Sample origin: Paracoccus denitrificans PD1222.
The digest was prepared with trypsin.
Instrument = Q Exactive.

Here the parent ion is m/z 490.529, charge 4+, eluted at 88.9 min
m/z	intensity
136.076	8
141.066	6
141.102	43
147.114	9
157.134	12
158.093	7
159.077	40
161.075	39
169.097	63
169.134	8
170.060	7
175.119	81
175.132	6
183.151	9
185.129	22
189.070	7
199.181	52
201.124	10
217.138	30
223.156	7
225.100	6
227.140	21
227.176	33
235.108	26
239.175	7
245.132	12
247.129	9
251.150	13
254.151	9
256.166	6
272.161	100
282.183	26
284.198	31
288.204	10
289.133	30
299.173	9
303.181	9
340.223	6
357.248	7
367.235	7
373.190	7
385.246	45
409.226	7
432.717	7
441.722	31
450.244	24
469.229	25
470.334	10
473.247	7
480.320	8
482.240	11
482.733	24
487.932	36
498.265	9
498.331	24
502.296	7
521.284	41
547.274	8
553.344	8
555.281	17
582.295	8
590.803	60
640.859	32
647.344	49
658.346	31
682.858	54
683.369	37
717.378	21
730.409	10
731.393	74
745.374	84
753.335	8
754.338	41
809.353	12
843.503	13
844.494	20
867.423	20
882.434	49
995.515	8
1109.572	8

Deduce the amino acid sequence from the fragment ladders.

For the precursor at m/z 490.529 in charge state 4+, the neutral mass is 1958.087 Da.

Reading from the C-terminal end, the y series starts at water plus a proton (19.018):
y1 175.119: +156.101 = R
y2 303.181: +128.062 = Q
y3 450.244: +147.063 = F
y4 521.284: +71.040 = A
y5 658.346: +137.062 = H
y6 745.374: +87.028 = S
y7 882.434: +137.060 = H
y8 995.515: +113.081 = L/I
y9 1109.572: +114.057 = N
Delta (MH+ - last y): 849.52 = a gap (residues unknown)

b series from the N-terminal end, starting value H+ (1.007):
b2 159.077: +158.070 = tentatively A + S, or G + T, order unknown
b3 272.161: +113.084 = L/I
b4 385.246: +113.085 = L/I
b5 498.331: +113.085 = L/I

b 498.331 plus y 1109.572 differs from the neutral mass plus two protons by 352.20 = a gap (residues unknown)

Putting the steps together: (158.070 Da)LLL(352.20 Da)NLHSHAFQR. This is not a full sequence. L is written for L/I.

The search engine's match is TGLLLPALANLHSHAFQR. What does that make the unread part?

- TG: calculated 158.069, observed 158.070
- PALA: calculated 352.211, observed 352.20
The peptide's calculated mass is 1958.085 Da.

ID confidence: 99%
Peak identities: 141.066 = b2-H2O | 141.102 = int PA-CO | 157.134 = int AL-CO | 158.093 = y1-NH3 | 159.077 = b2 | 169.097 = int PA | 175.119 = y1 | 185.129 = int AL | 199.181 = int LL-CO | 223.156 = int LH-CO | 225.100 = int HS | 227.176 = int LL | 251.150 = int LH | 254.151 = b3-H2O | 256.166 = int ALA | 272.161 = b3 | 282.183 = int LPA | 284.198 = int GLL | 299.173 = int LAN | 303.181 = y2 | 357.248 = a4 | 367.235 = b4-H2O | 373.190 = y6^2 | 385.246 = b4 | 432.717 = y7-H2O^2 | 441.722 = y7^2 | 450.244 = y3 | 470.334 = a5 | 480.320 = b5-H2O | 487.932 = y13^3 | 498.265 = y8^2 | 498.331 = b5 | 521.284 = y4 | 555.281 = y9^2 | 582.295 = y10-NH3^2 | 590.803 = y10^2 | 647.344 = y11^2 | 658.346 = y5 | 682.858 = y12^2 | 731.393 = y13^2 | 745.374 = y6 | 882.434 = y7 | 995.515 = y8 | 1109.572 = y9